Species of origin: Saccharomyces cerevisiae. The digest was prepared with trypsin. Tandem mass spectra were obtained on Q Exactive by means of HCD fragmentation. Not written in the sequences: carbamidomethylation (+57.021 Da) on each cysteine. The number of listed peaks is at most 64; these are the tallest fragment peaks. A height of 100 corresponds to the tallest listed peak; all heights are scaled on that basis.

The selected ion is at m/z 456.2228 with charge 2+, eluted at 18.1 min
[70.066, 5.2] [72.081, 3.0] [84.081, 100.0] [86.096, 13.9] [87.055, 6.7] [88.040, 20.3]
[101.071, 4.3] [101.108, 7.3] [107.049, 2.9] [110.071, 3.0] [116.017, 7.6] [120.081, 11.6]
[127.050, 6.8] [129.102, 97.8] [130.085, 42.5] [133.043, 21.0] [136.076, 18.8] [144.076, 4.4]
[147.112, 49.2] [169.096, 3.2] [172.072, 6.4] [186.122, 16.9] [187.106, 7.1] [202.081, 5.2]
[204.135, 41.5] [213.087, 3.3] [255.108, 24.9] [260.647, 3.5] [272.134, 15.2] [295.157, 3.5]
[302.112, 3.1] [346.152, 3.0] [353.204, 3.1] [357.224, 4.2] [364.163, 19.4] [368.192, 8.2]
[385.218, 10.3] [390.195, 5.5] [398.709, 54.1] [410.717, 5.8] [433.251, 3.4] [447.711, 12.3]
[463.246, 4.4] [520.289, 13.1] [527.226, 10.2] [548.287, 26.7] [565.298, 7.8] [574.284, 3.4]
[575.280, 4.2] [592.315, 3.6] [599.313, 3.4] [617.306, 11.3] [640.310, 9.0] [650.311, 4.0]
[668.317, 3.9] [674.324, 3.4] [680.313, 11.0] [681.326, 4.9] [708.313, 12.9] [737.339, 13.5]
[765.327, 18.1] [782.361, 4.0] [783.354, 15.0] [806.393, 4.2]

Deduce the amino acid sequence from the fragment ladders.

Neutral precursor mass: 910.431 Da, from m/z 456.2228 at charge 2+.

Take water plus a proton (19.018) as the start and read the y series from the C-terminus:
y1 147.112: +128.094 = K
y2 204.135: +57.023 = G
y3 364.163: +160.028 = C(+57.02)
y4 527.226: +163.063 = Y
y5 640.310: +113.084 = L/I
From the last y ion up to MH+: 271.13 = perhaps D + R (order unknown)

In the b series, reading runs from the N-terminus and begins at a proton (1.007):
b2 272.134: +271.127 = perhaps D + R (order unknown)
b3 385.218: +113.084 = L/I
b4 548.287: +163.069 = Y
b5 708.313: +160.026 = C(+57.02)
b6 765.327: +57.014 = G
What is left from the last b ion to MH+ less water: 128.10 = K

Reading, N- to C-terminus: [271.127 Da]LYCGK (unresolved stretches are given as masses). Mass does not tell L from I, so L stands for either.

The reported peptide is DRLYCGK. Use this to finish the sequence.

Gap 271.127 -> DR (271.128)
The whole peptide comes to 910.433 Da, against 910.431 measured.

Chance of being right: 99%
Marked peaks: immonium K-17 84.081, immonium L/I 86.096, a1 88.040, immonium K 101.108, y1-18 129.102, y1-17 130.085, immonium C(cam) 133.043, immonium Y 136.076, y1 147.112, y2-18 186.122, y2-17 187.106, y2 204.135, b2-17 255.108, b2 272.134, y3-18 346.152, a3 357.224, y3 364.163, b3-17 368.192, b3 385.218, y6-17^2+ 390.195, y6^2+ 398.709, RLY internal 433.251, prec-17^2+ 447.711, a4 520.289, y4 527.226, b4 548.287, y5 640.310, a5 680.313, b5 708.313, a6 737.339, b6 765.327